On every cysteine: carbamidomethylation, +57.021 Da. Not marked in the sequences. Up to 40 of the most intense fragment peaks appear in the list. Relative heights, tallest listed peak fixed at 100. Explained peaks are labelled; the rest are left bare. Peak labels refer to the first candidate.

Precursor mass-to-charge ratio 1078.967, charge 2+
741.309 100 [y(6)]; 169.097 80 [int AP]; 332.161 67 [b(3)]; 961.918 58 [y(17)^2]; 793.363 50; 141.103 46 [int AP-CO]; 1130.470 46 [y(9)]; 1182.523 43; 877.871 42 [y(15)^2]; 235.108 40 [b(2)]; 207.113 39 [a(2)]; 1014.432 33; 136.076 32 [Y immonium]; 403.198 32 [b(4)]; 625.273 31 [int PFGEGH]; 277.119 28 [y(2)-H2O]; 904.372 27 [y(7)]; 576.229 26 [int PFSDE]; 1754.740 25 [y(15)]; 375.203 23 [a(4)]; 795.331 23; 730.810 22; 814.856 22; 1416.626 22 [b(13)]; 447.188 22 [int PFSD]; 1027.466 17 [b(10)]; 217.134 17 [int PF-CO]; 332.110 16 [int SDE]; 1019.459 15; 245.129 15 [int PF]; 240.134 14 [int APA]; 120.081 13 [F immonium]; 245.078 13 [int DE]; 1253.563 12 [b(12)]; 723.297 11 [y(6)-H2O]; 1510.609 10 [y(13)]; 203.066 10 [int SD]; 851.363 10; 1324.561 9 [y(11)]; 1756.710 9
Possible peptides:
1. YAPAPFGEGHPEYPFSDEF (prob. 90%)
PTMs: none; Formula: C103H129N21O31; Explained intensity: 81%; Protein: Aldo-keto reductase family 1, member C19 (Akr1c19, G3X9Y6); Organism: Mus musculus

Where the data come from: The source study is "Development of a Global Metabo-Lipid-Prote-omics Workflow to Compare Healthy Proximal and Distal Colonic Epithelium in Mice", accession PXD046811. Origin (species): Mus musculus. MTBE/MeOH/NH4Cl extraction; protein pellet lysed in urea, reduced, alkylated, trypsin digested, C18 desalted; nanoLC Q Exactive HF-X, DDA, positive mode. Conditions of this sample: genotype: wild type; health: healthy. Digestion: trypsin. Spectra from Q Exactive HF-X, fragmentation method HCD.